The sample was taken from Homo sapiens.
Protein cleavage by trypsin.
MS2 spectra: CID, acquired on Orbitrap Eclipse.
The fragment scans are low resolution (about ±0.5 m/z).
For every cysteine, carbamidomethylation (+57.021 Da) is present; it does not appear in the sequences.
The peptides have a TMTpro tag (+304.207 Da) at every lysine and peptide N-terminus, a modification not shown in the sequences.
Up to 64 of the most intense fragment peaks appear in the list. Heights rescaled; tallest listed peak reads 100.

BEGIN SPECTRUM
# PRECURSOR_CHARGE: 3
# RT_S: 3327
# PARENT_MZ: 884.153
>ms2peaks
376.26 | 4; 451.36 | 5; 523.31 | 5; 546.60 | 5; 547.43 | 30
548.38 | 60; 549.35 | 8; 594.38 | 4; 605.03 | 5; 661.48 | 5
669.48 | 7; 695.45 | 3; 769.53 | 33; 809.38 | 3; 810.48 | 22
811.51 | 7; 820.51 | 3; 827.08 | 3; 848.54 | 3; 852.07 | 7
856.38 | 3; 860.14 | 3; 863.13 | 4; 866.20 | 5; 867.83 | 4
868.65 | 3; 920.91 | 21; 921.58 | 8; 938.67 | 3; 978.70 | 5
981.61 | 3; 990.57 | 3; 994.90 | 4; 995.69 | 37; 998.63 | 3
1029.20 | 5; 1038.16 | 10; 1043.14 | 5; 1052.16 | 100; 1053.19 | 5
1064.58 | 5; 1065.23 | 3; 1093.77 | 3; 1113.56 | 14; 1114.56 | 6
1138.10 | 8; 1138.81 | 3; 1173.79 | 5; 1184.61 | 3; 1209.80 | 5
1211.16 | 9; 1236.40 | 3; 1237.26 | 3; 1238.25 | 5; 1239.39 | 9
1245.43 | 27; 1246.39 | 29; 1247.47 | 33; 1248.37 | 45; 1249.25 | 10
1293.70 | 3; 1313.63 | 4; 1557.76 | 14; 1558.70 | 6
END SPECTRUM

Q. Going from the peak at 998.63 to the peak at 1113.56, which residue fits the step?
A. Gap: 114.93 | Match: aspartate (D) | Residue mass: 115.03

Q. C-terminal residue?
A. The residue is lysine (K).

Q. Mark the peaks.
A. [(376.26, "b1"), (451.36, "y1"), (523.31, "b2"), (547.43, "y4 2+"), (548.38, "y2"), (549.35, "y2 iso1"), (594.38, "b3"), (605.03, "y5 2+"), (661.48, "y3"), (669.48, "y6 2+"), (695.45, "b4"), (769.53, "y8 2+"), (810.48, "b5"), (811.51, "b5 iso1"), (827.08, "y9 2+"), (920.91, "y11 2+"), (978.70, "y12 2+"), (995.69, "b13 2+"), (998.63, "b7"), (1029.20, "y13 2+"), (1052.16, "b14 2+"), (1064.58, "y14 2+"), (1093.77, "y4"), (1113.56, "b8"), (1114.56, "b8 iso1"), (1138.10, "y15 2+"), (1184.61, "b9"), (1313.63, "b10"), (1557.76, "b12"), (1558.70, "b12 iso1")]

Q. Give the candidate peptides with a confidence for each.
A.
* AFATDSTDAEEDKIPK (confident, 99%)

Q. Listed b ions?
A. b1, b2, b3, b4, b5, b7, b8, b9, b10, b12, b13 and b14.

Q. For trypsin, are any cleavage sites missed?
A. Number missed: 1, directly after K13.